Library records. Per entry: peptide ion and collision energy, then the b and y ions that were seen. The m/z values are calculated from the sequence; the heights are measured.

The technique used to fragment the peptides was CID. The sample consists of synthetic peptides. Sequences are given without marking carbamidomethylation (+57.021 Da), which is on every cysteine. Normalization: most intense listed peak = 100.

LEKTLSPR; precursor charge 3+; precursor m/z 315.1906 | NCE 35
136.589 (4) (y(2)^2+)
175.119 (4) (y(1))
180.106 (6) (y(3)^2+)
236.648 (21) (y(4)^2+)
243.134 (18) (b(2))
272.172 (61) (y(2))
287.171 (3) (y(5)^2+)
293.184 (18) (b(5)^2+)
336.700 (12) (b(6)^2+)
351.219 (42) (y(6)^2+)
359.204 (49) (y(3))
371.229 (13) (b(3))
385.226 (6) (b(7)^2+)
415.740 (100) (y(7)^2+)
472.277 (6) (b(4))
573.336 (6) (y(5))
585.361 (1) (b(5))

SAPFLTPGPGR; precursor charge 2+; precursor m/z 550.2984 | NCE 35
471.264 (100) (y(9)^2+)
483.267 (18) (y(5))
516.282 (8) (b(5))
584.315 (11) (y(6))
617.329 (11) (b(6))
697.399 (2) (y(7))
941.520 (2) (y(9))

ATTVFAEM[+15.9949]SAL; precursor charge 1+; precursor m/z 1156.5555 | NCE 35
437.206 (2) (y(4))
566.249 (7) (y(5))
637.286 (8) (y(6))
720.356 (8) (b(7))
784.355 (23) (y(7))
867.392 (23) (b(8))
883.423 (7) (y(8))
954.424 (27) (b(9))
984.471 (8) (y(9))
1025.461 (100) (b(10))

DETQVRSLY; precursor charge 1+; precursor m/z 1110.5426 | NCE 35
474.183 (1) (b(4))
538.298 (3) (y(4))
573.251 (2) (b(5))
637.367 (2) (y(5))
729.353 (10) (b(6))
765.425 (2) (y(6))
816.385 (5) (b(7))
866.473 (47) (y(7))
929.469 (11) (b(8))
995.516 (100) (y(8))

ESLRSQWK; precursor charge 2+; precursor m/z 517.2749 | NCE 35
147.113 (5) (y(1))
217.082 (1) (b(2))
287.153 (2) (b(5)^2+)
333.192 (42) (y(2))
352.696 (2) (y(5)^2+)
409.238 (11) (y(6)^2+)
444.222 (14) (b(7)^2+)
452.754 (100) (y(7)^2+)
461.251 (2) (y(3))
486.267 (30) (b(4))
548.283 (24) (y(4))
573.299 (8) (b(5))
701.358 (80) (b(6))
704.384 (10) (y(5))
817.468 (10) (y(6))
887.437 (100) (b(7))
904.500 (3) (y(7))